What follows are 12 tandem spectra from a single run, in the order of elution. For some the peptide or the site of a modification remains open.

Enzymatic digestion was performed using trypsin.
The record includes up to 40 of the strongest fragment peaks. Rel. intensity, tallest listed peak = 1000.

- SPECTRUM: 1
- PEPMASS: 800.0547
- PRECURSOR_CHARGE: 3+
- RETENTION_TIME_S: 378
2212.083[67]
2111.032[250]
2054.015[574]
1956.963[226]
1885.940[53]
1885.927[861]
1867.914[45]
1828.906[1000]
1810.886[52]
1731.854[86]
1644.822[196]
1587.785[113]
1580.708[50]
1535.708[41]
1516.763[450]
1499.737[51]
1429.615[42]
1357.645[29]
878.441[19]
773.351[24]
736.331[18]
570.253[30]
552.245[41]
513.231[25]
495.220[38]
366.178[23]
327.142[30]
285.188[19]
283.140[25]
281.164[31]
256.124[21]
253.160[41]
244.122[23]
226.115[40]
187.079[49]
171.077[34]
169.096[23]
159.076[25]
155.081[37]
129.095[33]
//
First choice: GETGPAGPSGAP(ox)GPAGSRGPP(ox)GPQGPR (prob. 30%)
Fragment ions: 155.081 -> internal GP, 159.076 -> a2, 169.096 -> internal PA, 171.077 -> internal P(ox)G, 283.140 -> internal GPQ, 495.220 -> b6-H2O, 513.231 -> b6, 552.245 -> b7-H2O, 570.253 -> b7, 736.331 -> b9-H2O, 878.441 -> y9, 1499.737 -> y16-NH3, 1516.763 -> y16, 1587.785 -> y17, 1644.822 -> y18, 1731.854 -> y19, 1810.886 -> y20-H2O, 1828.906 -> y20, 1867.914 -> y21-H2O, 1885.927 -> y21, 1956.963 -> y22, 2054.015 -> y23, 2111.032 -> y24, 2212.083 -> y25

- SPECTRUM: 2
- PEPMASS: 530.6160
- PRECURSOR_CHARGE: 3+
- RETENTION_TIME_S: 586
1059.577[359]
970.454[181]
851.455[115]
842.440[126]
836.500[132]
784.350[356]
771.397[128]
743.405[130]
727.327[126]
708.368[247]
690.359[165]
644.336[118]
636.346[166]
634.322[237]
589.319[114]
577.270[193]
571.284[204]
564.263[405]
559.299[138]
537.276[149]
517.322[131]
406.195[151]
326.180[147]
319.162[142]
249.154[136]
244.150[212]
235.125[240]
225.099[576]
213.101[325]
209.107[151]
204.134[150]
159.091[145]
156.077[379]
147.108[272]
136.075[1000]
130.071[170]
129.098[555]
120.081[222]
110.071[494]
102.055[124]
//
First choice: KNDIYIATVSEAHK picked at isotope +1 (prob. 70%)
Fragment ions: 102.055 -> imm E, 110.071 -> imm H, 136.075 -> imm Y, 571.284 -> y5, 634.322 -> b5, 644.336 -> b12-H2O 2+, 771.397 -> y7, 842.440 -> y8

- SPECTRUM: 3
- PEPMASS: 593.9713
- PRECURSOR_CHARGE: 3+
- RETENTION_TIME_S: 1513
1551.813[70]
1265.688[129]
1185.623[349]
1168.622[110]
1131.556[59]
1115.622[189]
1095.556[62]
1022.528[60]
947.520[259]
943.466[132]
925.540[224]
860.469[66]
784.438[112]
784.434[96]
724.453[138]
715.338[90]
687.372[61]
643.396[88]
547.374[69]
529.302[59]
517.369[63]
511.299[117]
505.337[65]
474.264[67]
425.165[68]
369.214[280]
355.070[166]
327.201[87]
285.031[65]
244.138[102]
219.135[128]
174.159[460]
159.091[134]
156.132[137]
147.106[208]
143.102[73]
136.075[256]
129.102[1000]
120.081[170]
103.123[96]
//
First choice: EPTDAPGWPVKEPEVK picked at isotope +1 (prob. 60%)
Fragment ions: 129.102 -> y1-H2O, 159.091 -> imm W, 425.165 -> b4-H2O, 925.540 -> y8, 1168.622 -> y10, 1265.688 -> y11

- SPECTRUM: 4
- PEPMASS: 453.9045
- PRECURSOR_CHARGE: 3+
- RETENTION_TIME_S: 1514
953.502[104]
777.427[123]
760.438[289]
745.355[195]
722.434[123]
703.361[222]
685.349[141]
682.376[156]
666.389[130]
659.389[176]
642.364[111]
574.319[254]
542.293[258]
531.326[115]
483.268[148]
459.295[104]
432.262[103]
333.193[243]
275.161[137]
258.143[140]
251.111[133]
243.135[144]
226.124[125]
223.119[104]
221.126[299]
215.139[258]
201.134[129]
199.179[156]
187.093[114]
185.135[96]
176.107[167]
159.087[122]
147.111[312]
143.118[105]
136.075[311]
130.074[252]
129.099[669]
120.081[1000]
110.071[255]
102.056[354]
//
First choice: LEYDELIHQAK picked at isotope +1 (prob. 65%)
Fragment ions: 102.056 -> imm E, 110.071 -> imm H, 136.075 -> imm Y, 147.111 -> y1, 215.139 -> a2, 243.135 -> b2, 483.268 -> y4, 953.502 -> y8

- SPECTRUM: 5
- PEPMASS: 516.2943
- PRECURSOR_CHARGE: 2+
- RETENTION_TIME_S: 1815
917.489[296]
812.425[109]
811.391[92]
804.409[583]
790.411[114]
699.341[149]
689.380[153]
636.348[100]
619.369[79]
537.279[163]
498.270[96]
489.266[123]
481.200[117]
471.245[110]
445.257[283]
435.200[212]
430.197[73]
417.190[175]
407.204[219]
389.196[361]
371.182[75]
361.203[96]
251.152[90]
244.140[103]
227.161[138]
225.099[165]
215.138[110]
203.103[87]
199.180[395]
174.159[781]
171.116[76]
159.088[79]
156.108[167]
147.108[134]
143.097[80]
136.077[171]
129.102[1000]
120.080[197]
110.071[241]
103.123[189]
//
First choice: ILDSINLDK picked at isotope +1 (prob. 95%)
Fragment ions: 129.102 -> y1-H2O, 199.180 -> a2, 489.266 -> y4, 689.380 -> y6, 804.409 -> y7, 917.489 -> y8

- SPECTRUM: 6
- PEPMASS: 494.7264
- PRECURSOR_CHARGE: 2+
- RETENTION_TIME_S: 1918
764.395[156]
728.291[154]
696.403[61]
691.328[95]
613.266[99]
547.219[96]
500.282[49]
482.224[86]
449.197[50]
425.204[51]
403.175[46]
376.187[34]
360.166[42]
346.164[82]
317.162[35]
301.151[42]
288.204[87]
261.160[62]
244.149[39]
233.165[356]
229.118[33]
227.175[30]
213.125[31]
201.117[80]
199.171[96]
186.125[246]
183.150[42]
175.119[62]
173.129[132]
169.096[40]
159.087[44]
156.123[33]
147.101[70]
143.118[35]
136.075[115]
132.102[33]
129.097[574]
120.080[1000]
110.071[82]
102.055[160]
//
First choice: FLDMGKDY (prob. 70%)
Fragment ions: 120.080 -> imm F, 136.075 -> imm Y, 186.125 -> internal GK, 229.118 -> internal LD, 233.165 -> a2, 261.160 -> b2, 301.151 -> internal GKD, 317.162 -> internal MGK, 376.187 -> b3, 425.204 -> y3, 482.224 -> y4, 613.266 -> y5, 728.291 -> y6

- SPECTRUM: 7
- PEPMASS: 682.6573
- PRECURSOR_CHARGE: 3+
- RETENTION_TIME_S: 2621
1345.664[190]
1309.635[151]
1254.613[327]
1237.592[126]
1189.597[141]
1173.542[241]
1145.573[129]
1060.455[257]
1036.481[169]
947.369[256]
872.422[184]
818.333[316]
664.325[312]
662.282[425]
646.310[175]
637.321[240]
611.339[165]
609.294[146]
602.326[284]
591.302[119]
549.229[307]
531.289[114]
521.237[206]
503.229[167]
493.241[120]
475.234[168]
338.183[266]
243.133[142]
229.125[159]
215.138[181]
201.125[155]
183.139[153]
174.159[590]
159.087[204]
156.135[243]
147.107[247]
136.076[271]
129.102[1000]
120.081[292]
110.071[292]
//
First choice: IGTM(ox)ENPIIIESYDDYR picked at isotope +1 (prob. 90%)
Fragment ions: 136.076 -> imm Y, 338.183 -> y2, 662.282 -> b6, 818.333 -> y6, 872.422 -> b8, 947.369 -> y7, 1060.455 -> y8, 1173.542 -> y9

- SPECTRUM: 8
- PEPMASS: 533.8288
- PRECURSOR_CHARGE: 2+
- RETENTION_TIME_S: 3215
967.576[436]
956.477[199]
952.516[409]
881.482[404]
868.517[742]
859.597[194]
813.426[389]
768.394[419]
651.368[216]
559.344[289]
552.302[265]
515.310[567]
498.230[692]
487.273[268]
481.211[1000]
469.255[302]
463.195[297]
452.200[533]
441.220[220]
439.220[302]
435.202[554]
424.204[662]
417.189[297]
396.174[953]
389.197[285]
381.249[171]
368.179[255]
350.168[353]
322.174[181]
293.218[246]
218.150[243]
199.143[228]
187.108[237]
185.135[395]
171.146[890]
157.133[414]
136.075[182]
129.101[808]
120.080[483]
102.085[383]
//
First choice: VVD(-h2o)LVELVAK (prob. 35%)
Fragment ions: 129.101 -> y1-H2O, 199.143 -> b2, 218.150 -> y2, 559.344 -> y5, 868.517 -> y8, 967.576 -> y9

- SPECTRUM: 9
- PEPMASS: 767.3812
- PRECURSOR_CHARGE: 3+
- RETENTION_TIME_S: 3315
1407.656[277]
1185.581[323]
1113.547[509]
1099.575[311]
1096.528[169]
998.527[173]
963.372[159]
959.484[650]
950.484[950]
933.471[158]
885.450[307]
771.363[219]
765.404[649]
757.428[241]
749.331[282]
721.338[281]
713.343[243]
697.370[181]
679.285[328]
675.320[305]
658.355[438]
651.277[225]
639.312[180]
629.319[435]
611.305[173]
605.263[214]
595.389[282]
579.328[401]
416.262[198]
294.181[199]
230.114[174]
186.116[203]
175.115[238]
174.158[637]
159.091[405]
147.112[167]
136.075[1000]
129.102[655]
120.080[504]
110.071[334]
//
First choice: APGYGLVVSDPEYGQWYLQR picked at isotope +2 (prob. 90%)
Fragment ions: 136.075 -> imm Y, 159.091 -> imm W, 416.262 -> y3, 579.328 -> y4, 658.355 -> b7, 757.428 -> b8, 765.404 -> y5, 950.484 -> y7, 959.484 -> b10, 1096.528 -> y8-NH3, 1113.547 -> y8, 1185.581 -> b12

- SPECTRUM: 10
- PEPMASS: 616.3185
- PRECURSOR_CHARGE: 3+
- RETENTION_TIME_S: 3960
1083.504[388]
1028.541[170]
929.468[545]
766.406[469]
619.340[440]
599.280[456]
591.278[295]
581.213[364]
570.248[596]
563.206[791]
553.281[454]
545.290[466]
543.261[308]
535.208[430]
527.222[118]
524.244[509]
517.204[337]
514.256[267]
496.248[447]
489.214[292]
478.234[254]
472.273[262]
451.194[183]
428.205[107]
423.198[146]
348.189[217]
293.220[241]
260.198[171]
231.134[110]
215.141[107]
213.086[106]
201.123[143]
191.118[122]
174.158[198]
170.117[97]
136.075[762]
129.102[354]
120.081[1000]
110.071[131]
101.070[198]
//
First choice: FAGSEVVQVYFSALNSK picked at isotope +1 (prob. 90%)
Fragment ions: 101.070 -> imm Q, 120.081 -> imm F, 129.102 -> y1-H2O, 136.075 -> imm Y, 191.118 -> a2, 348.189 -> y3, 591.278 -> b6, 619.340 -> y6, 766.406 -> y7, 929.468 -> y8, 1028.541 -> y9

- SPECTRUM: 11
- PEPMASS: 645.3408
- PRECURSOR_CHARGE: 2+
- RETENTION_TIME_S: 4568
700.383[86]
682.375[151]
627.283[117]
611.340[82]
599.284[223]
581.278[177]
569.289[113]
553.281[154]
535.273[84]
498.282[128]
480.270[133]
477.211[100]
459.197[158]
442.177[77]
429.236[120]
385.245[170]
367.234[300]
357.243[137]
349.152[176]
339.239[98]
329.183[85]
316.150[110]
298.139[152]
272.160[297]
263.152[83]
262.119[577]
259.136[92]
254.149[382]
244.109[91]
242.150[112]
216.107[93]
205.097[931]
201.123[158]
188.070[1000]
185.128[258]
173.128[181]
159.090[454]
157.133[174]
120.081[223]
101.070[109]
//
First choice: LASIIDSLQSGW (prob. 99%)
Fragment ions: 101.070 -> imm Q, 157.133 -> a2, 159.090 -> imm W, 173.128 -> internal SI-CO, 185.128 -> b2, 201.123 -> internal SI, 205.097 -> y1, 242.150 -> internal LQ, 244.109 -> y2-H2O, 254.149 -> b3-H2O, 262.119 -> y2, 272.160 -> b3, 298.139 -> internal IDS-H2O, 316.150 -> internal IDS, 329.183 -> internal SLQ, 349.152 -> y3, 367.234 -> b4-H2O, 385.245 -> b4, 429.236 -> internal SIID, 459.197 -> y4-H2O, 477.211 -> y4, 682.375 -> b7-H2O, 700.383 -> b7

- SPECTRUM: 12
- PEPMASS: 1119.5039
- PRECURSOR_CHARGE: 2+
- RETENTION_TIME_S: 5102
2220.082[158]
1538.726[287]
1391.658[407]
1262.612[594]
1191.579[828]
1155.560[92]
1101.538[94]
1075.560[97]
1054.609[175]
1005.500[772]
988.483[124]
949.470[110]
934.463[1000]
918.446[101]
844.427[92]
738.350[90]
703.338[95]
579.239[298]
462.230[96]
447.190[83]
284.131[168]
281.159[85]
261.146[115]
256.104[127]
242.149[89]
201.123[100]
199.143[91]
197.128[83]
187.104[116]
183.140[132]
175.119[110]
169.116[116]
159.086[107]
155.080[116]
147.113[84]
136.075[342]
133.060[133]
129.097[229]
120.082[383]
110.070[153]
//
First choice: GTDYDFFEAWAPVFESEAR picked at isotope +1 (prob. 45%); else GTNYDFFEAWAPVFESEAR picked at isotope +2 (prob. 40%)
Different peptides fit this precursor.
Fragment ions for the leading candidate: 120.082 -> imm F, 136.075 -> imm Y, 175.119 -> y1, 197.128 -> internal PV, 462.230 -> y4, 934.463 -> y8, 1005.500 -> y9, 1191.579 -> y10, 1262.612 -> y11, 1391.658 -> y12, 1538.726 -> y13